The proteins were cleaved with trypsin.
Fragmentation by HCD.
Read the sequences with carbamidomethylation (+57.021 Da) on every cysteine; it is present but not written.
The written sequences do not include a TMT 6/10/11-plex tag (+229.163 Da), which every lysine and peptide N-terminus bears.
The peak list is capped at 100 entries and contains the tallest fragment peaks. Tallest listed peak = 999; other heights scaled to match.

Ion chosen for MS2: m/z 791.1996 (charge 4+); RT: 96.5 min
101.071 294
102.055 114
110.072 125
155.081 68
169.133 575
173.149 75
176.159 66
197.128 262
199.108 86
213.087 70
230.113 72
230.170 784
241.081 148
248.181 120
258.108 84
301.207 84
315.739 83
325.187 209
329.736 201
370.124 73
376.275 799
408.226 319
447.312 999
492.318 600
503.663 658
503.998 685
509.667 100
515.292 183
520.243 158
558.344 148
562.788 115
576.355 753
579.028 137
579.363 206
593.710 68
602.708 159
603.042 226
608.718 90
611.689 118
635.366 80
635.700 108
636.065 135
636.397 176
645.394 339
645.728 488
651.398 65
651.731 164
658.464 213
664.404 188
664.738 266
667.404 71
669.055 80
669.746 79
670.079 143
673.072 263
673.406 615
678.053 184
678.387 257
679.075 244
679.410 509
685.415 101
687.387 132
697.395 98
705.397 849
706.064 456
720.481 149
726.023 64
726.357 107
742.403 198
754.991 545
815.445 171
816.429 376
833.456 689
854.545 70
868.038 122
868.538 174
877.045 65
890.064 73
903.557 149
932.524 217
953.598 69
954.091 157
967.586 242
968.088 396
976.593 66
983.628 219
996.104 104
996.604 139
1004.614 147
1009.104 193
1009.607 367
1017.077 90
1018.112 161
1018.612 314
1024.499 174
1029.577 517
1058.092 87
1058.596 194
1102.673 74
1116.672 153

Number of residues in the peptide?
The peptide is 20 residues long.

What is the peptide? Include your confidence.
1) AKPLDVKS(+79.97)PEAQTPVQEEAK | 0.99

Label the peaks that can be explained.
447.31 -> y2 | 705.40 -> y4 | 376.28 -> y1 | 230.17 -> whole tag | 576.36 -> y3 | 833.46 -> y5 | 492.32 -> b5^2+ | 169.13 -> int. PV-28 | 754.99 -> b8-98^2+ | 1029.58 -> y7 | 968.09 -> b12-98^2+ M+1 | 816.43 -> y5-17 | 408.23 -> y5-18^2+ | 1018.61 -> b13-98^2+ M+1 | 101.07 -> imm(Q) | 197.13 -> int. PV | 678.39 -> b12^3+ M+1 | 967.59 -> b12-98^2+ | 983.63 -> b5 | 932.52 -> y6 | 658.46 -> b2 | 325.19 -> int. PVQ | 329.74 -> b2^2+ | 1058.60 -> b13-18^2+ M+1 | 678.05 -> b12^3+ | 515.29 -> y7^2+ | 868.54 -> b10-98^2+ M+1 | 815.45 -> y5-18 | 1018.11 -> b13-98^2+ | 720.48 -> b7^2+ | 903.56 -> b11-98^2+ | 558.34 -> y3-18 | 687.39 -> y4-18 | 868.04 -> b10-98^2+ | 611.69 -> b10^3+ | 102.06 -> imm(E) | 635.70 -> b11^3+ M+1 | 1058.09 -> b13-18^2+ | 199.11 -> int. TP | 258.11 -> int. QE | 301.21 -> b1 | 635.37 -> b11^3+ | 230.11 -> int. QT

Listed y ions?
y1, y2, y3, y4, y5, y6 and y7.

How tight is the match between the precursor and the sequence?
Theory gives m/z 791.1962; the error is then +4.3 ppm.

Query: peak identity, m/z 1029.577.
At m/z 1029.577 the ion is y7, which denotes the last 7 residues (PVQEEAK), charge 1+.